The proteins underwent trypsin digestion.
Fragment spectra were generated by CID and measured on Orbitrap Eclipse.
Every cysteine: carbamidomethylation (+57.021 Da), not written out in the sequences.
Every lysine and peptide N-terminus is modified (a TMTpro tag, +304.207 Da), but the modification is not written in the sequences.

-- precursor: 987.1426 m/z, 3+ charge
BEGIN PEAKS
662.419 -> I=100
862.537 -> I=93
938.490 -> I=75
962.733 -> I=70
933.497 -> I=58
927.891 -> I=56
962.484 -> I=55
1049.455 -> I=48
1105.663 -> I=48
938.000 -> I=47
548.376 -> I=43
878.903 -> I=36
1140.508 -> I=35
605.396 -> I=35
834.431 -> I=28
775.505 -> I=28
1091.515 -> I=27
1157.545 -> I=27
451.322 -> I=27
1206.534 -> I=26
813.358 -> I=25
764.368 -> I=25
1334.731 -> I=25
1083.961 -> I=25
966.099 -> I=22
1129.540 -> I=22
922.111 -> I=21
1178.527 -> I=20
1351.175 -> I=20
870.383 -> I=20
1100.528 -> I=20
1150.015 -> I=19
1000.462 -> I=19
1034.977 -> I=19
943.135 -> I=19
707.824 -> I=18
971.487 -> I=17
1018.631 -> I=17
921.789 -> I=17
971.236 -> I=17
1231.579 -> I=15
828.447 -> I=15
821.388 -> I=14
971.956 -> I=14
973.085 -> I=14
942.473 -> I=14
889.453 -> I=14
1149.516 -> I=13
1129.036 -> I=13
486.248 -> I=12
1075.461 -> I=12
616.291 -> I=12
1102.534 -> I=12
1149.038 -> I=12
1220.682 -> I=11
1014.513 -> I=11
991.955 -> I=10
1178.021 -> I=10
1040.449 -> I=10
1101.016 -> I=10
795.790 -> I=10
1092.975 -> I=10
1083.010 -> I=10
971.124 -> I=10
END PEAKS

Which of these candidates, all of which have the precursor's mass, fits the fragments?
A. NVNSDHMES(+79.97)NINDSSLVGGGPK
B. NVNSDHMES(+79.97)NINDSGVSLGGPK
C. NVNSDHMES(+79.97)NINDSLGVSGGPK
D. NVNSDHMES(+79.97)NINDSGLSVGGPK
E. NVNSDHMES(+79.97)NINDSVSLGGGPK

B fits best. Number of matched b and y ions: 20 for A, 24 for B, 20 for C, 20 for D and 20 for E.

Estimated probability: 99%
Assigned peaks:
y4	662.419
y6	862.537
b13(2+)	927.891
b16(2+)	1049.455
y9	1105.663
y2	548.376
b13-H3PO4(2+)	878.903
b18-H2O(2+)	1140.508
y3	605.396
b5	834.431
y5	775.505
b20-H3PO4(2+)	1157.545
y1	451.322
b20(2+)	1206.534
b11(2+)	813.358
b11-H3PO4(2+)	764.368
y11	1334.731
b17-H2O(2+)	1083.961
b19-H3PO4(2+)+i	1129.540
b19(2+)+i	1178.527
b12(2+)	870.383
b18-H3PO4(2+)	1100.528
b18(2+)+i	1150.015
b16-H3PO4(2+)	1000.462
b10-H3PO4(2+)	707.824
b6	971.487
y8	1018.631
b8	1231.579
b12-H3PO4(2+)	821.388
b18(2+)	1149.516
b19-H3PO4(2+)	1129.036
b6(2+)	486.248
b8(2+)	616.291
b7	1102.534
y10	1220.682
y17-H3PO4(2+)	1014.513
b19(2+)	1178.021
b16-H2O(2+)	1040.449
b17(2+)	1092.975